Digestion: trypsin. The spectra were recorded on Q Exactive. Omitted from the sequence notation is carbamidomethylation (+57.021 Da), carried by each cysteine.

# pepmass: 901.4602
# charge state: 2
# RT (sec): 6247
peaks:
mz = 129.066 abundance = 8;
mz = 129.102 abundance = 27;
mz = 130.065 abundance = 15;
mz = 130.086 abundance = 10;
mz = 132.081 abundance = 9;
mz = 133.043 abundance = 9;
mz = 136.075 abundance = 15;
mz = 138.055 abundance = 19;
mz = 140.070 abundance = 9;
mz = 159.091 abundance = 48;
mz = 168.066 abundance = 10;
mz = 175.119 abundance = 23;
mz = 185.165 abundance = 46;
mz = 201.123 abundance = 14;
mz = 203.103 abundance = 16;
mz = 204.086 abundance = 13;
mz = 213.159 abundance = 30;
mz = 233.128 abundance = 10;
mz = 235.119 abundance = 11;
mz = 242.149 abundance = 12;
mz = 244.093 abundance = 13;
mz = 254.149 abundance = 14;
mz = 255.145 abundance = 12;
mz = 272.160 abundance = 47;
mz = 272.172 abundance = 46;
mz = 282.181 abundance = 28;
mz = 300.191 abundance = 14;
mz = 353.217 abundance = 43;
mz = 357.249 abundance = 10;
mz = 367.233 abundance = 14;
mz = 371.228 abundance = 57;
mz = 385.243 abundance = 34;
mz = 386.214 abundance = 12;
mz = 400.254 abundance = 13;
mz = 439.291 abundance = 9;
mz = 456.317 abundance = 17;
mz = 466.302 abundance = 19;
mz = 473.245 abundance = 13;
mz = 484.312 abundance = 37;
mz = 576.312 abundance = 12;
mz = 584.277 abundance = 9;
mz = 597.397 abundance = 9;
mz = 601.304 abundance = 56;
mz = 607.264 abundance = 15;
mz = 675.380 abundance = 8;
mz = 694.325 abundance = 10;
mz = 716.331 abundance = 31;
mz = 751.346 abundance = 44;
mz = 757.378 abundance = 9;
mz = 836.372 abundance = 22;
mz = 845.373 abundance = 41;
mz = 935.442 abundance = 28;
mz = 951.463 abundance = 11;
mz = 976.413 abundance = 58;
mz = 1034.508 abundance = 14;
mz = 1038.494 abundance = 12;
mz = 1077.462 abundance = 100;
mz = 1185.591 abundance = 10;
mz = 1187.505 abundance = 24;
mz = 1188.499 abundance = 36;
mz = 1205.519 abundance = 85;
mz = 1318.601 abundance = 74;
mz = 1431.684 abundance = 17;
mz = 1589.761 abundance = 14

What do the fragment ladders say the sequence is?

Precursor m/z 901.4602 at 2+ works out to 1800.906 Da neutral mass.

y-ion ladder, read starting at the C-terminus, from H2O plus a proton (19.018):
y1 175.119: +156.101 = R
y2 272.172: +97.053 = P
y3 386.214: +114.042 = N
y4 473.245: +87.031 = S
y5 601.304: +128.059 = Q
y6 716.331: +115.027 = D
y7 845.373: +129.042 = E
y8 976.413: +131.040 = M
y9 1077.462: +101.049 = T
y10 1205.519: +128.057 = Q
y11 1318.601: +113.082 = L/I
y12 1431.684: +113.083 = L/I
y14 1589.761: +158.077 = possibly A + S, or G + T (order not shown)
Beyond the last y ion, up to the whole peptide (MH+): 212.15 = possibly L/I + V (order not shown)

b ions read from the N-terminal end; the starting point is a proton (1.007):
b2 213.159: +212.152 = possibly L/I + V (order not shown)
b3 300.191: +87.032 = S
b4 371.228: +71.037 = A
b5 484.312: +113.084 = L/I
b6 597.397: +113.085 = L/I

So far the sequence reads {212.152}SALLQTMEDQSNPR, with masses in place of the unread parts. L stands for leucine or isoleucine, which have the same mass.

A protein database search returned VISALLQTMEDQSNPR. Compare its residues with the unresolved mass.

The gap of 212.152 is VI, calculated 212.152.
Its calculated mass is 1800.904 Da, and the precursor gives 1800.906.

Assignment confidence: 0.99
Peaks accounted for:
m/z 175.12: y1+
m/z 185.17: a2+
m/z 201.12: int(IS)
m/z 213.16: b2+
m/z 242.15: int(LQ)
m/z 244.09: int(DQ)
m/z 254.15: int(ISA-H2O)
m/z 255.15: y2-NH3+
m/z 272.16: int(ISA)
m/z 272.17: y2+
m/z 282.18: b3-H2O+
m/z 300.19: b3+
m/z 353.22: b4-H2O+
m/z 371.23: b4+
m/z 385.24: int(ISAL)
m/z 386.21: y3+
m/z 456.32: a5+
m/z 466.30: b5-H2O+
m/z 473.25: y4+
m/z 484.31: b5+
m/z 584.28: y5-NH3+
m/z 597.40: b6+
m/z 601.30: y5+
m/z 716.33: y6+
m/z 845.37: y7+
m/z 976.41: y8+
m/z 1077.46: y9+
m/z 1187.51: y10-H2O+
m/z 1188.50: y10-NH3+
m/z 1205.52: y10+
m/z 1318.60: y11+
m/z 1431.68: y12+
m/z 1589.76: y14+